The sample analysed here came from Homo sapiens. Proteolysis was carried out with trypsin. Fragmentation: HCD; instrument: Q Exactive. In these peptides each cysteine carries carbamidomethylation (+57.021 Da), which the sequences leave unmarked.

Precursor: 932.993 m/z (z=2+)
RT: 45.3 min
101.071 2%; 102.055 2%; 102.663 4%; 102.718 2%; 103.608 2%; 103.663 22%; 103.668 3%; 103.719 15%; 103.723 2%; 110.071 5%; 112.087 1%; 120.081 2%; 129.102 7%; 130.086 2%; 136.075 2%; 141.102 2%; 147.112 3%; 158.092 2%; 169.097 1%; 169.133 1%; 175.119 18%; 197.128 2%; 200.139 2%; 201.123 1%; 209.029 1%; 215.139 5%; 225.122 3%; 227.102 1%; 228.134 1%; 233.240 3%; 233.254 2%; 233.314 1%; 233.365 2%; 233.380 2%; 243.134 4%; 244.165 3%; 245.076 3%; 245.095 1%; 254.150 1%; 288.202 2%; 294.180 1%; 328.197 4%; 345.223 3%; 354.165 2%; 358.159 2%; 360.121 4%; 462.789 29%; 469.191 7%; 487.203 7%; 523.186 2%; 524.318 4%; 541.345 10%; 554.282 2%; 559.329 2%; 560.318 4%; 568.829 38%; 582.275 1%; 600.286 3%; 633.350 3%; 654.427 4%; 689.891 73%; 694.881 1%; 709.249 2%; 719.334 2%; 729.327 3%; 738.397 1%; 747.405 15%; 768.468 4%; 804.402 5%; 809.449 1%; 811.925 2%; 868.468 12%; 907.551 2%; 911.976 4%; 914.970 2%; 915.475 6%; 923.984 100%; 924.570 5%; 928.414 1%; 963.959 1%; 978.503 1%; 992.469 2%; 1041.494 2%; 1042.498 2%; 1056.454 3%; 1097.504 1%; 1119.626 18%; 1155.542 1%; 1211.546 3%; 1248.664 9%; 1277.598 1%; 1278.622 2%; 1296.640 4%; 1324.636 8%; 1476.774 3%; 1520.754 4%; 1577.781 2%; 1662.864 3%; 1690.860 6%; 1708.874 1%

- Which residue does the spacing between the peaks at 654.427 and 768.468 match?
  Difference 114.041, in line with asparagine (N) (residue mass 114.043).

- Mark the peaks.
  a1 (102.055) | R-NH3 immonium (112.087) | y1-NH3 (158.092) | int PV-CO (169.133) | y1 (175.119) | int PV (197.128) | int NL-CO (200.139) | a2 (215.139) | b2-H2O (225.122) | int EP (227.102) | int NL (228.134) | b2 (243.134) | int ED (245.076) | int PVG (254.150) | y2 (288.202) | y3-NH3 (328.197) | y3 (345.223) | b3-H2O (354.165) | int LED (358.159) | y8(2+) (462.789) | b4-H2O (469.191) | b4 (487.203) | y5-NH3 (524.318) | y5 (541.345) | y10-NH3(2+) (560.318) | y10(2+) (568.829) | b5-H2O (582.275) | b5 (600.286) | y11(2+) (633.350) | y6 (654.427) | y12(2+) (689.891) | b6 (729.327) | y13-H2O(2+) (738.397) | y13(2+) (747.405) | y7 (768.468) | y14(2+) (811.925) | y15(2+) (868.468) | y8-NH3 (907.551) | p-H2O(2+) (923.984) | y8 (924.570) | b9 (1097.504) | y10-NH3 (1119.626) | b10 (1211.546) | y11-NH3 (1248.664) | a11 (1296.640) | b11 (1324.636) | y13-NH3 (1476.774) | b13 (1520.754) | b14 (1577.781) | a15 (1662.864) | b15 (1690.860)

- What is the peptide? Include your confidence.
    ELEDIEPDRNLPVGLR	secure, 99%

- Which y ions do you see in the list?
  y1, y2, y3, y5, y6, y7, y8, y10, y11, y12, y13, y14 and y15.

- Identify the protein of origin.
  Leiomodin-2 (LMOD2, Q6P5Q4), residues 36 to 51.

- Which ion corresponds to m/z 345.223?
  The peak at m/z 345.223 is y3: the last 3 residues (GLR), charge 1+.

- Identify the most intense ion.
  Identity of m/z 923.984: p-H2O(2+) - the whole peptide after loss of water.